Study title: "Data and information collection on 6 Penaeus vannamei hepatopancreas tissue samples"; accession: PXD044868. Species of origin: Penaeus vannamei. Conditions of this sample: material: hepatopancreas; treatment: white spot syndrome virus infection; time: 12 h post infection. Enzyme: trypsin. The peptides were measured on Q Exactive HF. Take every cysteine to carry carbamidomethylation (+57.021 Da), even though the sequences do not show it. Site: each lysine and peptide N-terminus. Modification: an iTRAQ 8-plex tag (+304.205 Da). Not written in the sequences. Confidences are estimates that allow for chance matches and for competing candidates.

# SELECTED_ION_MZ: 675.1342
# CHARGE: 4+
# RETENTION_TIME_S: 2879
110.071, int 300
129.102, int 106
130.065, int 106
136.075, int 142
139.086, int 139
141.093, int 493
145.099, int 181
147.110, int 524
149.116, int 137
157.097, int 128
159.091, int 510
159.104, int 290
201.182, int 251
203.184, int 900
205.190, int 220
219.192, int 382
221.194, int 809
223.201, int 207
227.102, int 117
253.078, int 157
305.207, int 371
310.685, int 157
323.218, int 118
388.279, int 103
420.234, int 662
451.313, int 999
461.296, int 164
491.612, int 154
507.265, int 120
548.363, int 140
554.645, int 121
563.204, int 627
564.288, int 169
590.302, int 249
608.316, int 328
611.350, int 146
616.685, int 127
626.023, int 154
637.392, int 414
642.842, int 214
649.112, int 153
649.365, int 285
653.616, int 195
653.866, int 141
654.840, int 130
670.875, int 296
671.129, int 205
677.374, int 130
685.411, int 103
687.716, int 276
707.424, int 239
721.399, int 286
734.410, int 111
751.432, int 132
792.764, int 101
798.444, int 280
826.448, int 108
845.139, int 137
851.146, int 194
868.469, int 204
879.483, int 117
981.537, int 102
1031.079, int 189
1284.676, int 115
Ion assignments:
- 451.313: y1 +K
- 637.392: y2 +W
- 751.432: y3 +N
- 1284.676: y8
- 642.842: y8 2+
- 420.234: b1 +D
- 507.265: b2 +S
- 608.316: b3 +T
- 721.399: b4 +L
- 868.469: b5 +F
- 981.537: b6 +I
- 707.424: b7 2+ +K
- 1031.079: b13 2+
- 310.685: y2-NH3 2+
- 734.410: y3-NH3
- 590.302: b3-H2O
- 879.483: b10-NH3 2+
- 670.875: prec-NH3 4+
- 159.091: imm(W)
- 671.129: prec-NH3 4+ 13C
Candidate: DSTLFIKPELTANWK with a sodium ion in place of a proton (+21.982 Da); the site is not settled (0.90)